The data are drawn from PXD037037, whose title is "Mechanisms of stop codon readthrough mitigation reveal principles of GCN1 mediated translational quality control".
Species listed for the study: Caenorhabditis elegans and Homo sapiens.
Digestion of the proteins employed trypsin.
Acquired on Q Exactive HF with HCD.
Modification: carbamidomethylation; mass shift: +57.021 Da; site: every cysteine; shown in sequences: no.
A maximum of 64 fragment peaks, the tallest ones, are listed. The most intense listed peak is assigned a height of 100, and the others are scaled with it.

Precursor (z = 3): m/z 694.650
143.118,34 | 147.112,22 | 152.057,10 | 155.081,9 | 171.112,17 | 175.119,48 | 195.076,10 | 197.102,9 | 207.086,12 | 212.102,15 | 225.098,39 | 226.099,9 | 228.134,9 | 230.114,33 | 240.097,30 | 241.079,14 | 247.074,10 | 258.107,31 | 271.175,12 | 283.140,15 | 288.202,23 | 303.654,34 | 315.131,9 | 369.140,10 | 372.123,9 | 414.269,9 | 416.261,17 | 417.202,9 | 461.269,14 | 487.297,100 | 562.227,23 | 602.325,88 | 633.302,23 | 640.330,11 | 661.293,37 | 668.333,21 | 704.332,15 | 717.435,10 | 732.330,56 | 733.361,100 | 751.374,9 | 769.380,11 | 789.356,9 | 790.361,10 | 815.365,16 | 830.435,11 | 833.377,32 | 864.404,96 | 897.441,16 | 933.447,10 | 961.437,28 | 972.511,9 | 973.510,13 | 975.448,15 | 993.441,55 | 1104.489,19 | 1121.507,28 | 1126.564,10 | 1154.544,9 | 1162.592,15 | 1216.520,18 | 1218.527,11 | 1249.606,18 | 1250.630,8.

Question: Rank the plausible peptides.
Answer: EREM(+15.99)VATQQEMMDAQLR
Chance of being right: 99%
Runners-up: none in contention

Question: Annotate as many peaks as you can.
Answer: 143.118 = internal VA-CO, 171.112 = internal VA, 175.119 = y1, 212.102 = internal TQ-H2O, 230.114 = internal TQ, 240.097 = internal QE-H2O, 247.074 = internal MD, 258.107 = internal QE, 271.175 = y2-NH3, 288.202 = y2, 315.131 = internal DAQ, 416.261 = y3, 487.297 = y4, 562.227 = b4, 602.325 = y5, 633.302 = a5, 661.293 = b5, 668.333 = b6-CH4SO, 704.332 = a6, 732.330 = b6, 733.361 = y6, 769.380 = b7-CH4SO, 815.365 = b7-H2O, 833.377 = b7, 864.404 = y7, 897.441 = b8-CH4SO, 933.447 = a8, 961.437 = b8, 975.448 = y8-H2O, 993.441 = y8, 1104.489 = y9-NH3, 1121.507 = y9, 1154.544 = b10-CH4SO, 1218.527 = b10

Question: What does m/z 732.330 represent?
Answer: For m/z 732.330, the assignment is b6: the first 6 residues (EREMVA), charge 1+.